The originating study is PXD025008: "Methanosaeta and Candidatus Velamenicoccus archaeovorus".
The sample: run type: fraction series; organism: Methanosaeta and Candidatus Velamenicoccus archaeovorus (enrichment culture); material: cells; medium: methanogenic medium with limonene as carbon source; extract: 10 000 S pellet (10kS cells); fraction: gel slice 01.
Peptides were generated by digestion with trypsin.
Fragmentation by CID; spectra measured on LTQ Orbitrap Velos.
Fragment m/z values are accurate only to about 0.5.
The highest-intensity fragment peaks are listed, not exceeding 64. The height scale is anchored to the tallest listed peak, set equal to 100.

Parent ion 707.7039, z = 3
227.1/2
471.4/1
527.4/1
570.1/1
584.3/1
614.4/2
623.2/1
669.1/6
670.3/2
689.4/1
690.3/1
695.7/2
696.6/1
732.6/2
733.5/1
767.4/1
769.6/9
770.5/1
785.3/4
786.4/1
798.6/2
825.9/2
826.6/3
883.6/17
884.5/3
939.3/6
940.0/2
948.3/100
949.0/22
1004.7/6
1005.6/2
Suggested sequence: LIEDIEYTVEDLKNDLAK, highly likely
Mods: none | Formula: C94H153N21O34 | Bonds covered: 4 of 17 | Neutral mass: 2120.090 Da | Order not shown by the fragments: D4-I5, E6-K18
Fragment assignments:
ion	m/z
y13²⁺	769.6
y15²⁺	883.6
y16²⁺	948.3
y17²⁺	1004.7
y11-H2O²⁺	614.4